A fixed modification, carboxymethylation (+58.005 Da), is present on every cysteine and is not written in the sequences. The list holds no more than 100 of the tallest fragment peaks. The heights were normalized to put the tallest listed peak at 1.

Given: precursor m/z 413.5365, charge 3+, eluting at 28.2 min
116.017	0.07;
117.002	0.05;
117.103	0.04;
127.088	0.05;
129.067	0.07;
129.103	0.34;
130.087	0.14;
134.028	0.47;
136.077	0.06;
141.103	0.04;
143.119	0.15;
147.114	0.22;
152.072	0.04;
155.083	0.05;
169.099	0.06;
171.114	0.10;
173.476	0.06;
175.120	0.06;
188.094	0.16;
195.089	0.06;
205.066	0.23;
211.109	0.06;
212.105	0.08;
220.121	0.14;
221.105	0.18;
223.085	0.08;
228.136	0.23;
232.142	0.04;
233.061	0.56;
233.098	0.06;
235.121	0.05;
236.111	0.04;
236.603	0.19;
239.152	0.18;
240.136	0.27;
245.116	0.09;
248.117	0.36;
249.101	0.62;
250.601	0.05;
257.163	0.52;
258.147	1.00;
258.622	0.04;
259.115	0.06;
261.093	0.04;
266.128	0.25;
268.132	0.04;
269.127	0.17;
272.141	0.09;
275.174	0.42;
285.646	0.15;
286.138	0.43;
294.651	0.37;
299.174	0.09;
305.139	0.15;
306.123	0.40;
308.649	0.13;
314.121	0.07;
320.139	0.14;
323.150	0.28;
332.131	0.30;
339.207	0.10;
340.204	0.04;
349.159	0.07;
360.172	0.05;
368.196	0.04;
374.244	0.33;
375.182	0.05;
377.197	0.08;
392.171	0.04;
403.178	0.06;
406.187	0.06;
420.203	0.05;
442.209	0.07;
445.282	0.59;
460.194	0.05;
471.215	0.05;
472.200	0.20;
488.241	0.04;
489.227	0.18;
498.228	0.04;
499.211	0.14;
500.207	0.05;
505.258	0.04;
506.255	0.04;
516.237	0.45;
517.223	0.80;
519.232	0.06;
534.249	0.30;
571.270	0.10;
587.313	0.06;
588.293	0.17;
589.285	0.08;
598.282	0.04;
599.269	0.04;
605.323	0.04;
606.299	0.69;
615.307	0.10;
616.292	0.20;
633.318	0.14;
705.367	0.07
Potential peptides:
- QHGPNVCAVQK (near certain, 99%)
Elemental formula: C51H83N17O17S
Intensity explained: 67%
Cleavages seen: 9 of 10
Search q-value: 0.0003
Observed mass: 1237.588 Da
Residues the ladder does not order: Q1-H2
Peak identities: int GP-28 (127.088), y1-18 (129.103), y1-17 (130.087), int AV-28 (143.119), y1 (147.114), int GP (155.083), int AV (171.114), int HG (195.089), int CA-28 (205.066), int PN (212.105), int VQ (228.136), int CA (233.061), int VC-28 (233.098), b2-18 (248.117), b2-17 (249.101), y2-18 (257.163), y2-17 (258.147), b5-18^2 (258.622), b5-17^2 (259.115), int VC (261.093), b2 (266.128), int GPN (269.127), y2 (275.174), int AVQ (299.174), b3-18 (305.139), b3-17 (306.123), b6-17^2 (308.649), b3 (323.150), int VCA (332.131), int GPNV (368.196), y3 (374.244), b4-17 (403.178), int HGPN (406.187), b4 (420.203), y4 (445.282), int CAVQ (460.194), a5 (506.255), b5-18 (516.237), b5-17 (517.223), b5 (534.249), a6 (605.323), y5 (606.299), b6-18 (615.307), b6-17 (616.292), b6 (633.318), y6 (705.367)

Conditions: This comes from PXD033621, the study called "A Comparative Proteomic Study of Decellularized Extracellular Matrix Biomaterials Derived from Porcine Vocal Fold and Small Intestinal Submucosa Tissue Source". Sample origin: Sus scrofa. Vocal fold dECM made by NaCl lysis, nuclease and isopropanol washes, then cryomilling. Lysates run as a single stacking gel band, reduced with DTT, alkylated with iodoacetic acid, trypsin digested. Nano-LC C18 3 h gradient, Orbitrap Fusion, HCD top speed. Sample details: material: small intestinal submucosa; treatment: decellularized (commercial). Proteins were cut into peptides with trypsin. Mass spectrometer: Orbitrap Fusion.